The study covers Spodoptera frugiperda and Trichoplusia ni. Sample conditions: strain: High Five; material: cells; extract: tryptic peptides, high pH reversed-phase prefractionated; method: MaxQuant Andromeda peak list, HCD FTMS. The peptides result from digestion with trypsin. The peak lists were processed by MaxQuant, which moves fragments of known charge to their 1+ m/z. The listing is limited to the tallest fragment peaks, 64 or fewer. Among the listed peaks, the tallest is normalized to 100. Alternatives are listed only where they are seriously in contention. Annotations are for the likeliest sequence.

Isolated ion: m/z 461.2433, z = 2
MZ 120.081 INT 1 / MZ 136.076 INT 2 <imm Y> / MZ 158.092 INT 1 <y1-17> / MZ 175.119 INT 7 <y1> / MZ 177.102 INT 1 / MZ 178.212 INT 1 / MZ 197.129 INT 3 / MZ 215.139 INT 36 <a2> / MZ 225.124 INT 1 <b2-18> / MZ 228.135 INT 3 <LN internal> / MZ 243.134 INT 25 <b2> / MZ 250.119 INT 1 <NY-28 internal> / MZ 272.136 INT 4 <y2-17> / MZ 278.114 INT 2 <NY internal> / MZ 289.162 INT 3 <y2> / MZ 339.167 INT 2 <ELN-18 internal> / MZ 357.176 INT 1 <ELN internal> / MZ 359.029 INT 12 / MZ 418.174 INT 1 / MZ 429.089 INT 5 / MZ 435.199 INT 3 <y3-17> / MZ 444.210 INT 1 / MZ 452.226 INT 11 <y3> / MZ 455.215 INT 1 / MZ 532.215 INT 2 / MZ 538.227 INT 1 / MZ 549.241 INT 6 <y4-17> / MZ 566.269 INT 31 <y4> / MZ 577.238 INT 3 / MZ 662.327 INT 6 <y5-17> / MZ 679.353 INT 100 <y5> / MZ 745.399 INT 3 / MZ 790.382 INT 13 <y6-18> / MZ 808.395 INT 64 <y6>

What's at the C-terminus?
Arginine (R).

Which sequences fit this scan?
IELNYNR, probability 99%

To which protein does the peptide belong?
Large ribosomal subunit protein bL17m (LOC118267451, A0A9R0D214, Spodoptera frugiperda), residues 50 to 56 (other genes whose proteins hold it: 2).

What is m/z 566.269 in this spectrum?
The signal at m/z 566.269 corresponds to y4, namely the last 4 residues (NYNR), charge 1+.